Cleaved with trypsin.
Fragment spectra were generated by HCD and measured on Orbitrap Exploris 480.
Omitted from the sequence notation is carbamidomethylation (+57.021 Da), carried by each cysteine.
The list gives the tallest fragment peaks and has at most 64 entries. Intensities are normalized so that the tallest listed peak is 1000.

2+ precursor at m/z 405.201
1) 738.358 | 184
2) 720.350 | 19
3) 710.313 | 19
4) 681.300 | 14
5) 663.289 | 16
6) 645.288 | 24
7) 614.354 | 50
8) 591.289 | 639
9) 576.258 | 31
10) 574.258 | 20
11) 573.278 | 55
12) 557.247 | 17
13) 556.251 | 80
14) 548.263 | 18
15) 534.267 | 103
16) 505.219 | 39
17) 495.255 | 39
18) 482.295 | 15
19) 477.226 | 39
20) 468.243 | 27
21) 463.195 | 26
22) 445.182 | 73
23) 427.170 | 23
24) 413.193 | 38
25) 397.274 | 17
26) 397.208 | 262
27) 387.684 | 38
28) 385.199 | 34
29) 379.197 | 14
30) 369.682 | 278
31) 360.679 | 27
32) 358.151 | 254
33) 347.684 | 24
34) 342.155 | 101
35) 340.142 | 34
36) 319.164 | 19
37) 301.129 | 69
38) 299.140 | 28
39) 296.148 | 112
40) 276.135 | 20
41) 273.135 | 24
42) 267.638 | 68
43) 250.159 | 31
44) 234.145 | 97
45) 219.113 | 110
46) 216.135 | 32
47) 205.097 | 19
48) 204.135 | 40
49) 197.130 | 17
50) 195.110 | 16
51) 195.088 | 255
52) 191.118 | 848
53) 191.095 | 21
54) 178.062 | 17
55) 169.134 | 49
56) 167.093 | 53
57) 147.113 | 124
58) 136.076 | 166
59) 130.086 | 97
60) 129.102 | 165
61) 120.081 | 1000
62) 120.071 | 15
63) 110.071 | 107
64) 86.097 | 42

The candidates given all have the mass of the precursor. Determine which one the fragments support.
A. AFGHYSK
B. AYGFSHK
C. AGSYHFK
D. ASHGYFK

Answer A: AFGHYSK. Matching the b and y ions to the spectrum gives 14 for A, 4 for B, 4 for C and 4 for D.

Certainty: 0.99
What each peak is: 110.071: imm(H), 120.081: imm(F), 129.102: y1-H2O+, 130.086: y1-NH3+, 136.076: imm(Y), 147.113: y1+, 167.093: internal-GH-CO, 191.118: a2+, 195.088: internal-GH, 205.097: internal-FG, 216.135: y2-H2O+, 219.113: b2+, 234.145: y2+, 267.638: y4++, 273.135: internal-HY-CO, 276.135: b3+, 296.148: y5++, 301.129: internal-HY, 342.155: internal-FGH, 358.151: internal-GHY, 360.679: y6-H2O++, 369.682: y6++, 379.197: y3-H2O+, 385.199: a4+, 397.208: y3+, 413.193: b4+, 445.182: internal-GHYS, 505.219: internal-FGHY, 534.267: y4+, 548.263: a5+, 573.278: y5-H2O+, 574.258: y5-NH3+, 576.258: b5+, 591.289: y5+, 663.289: b6+, 720.350: y6-H2O+, 738.358: y6+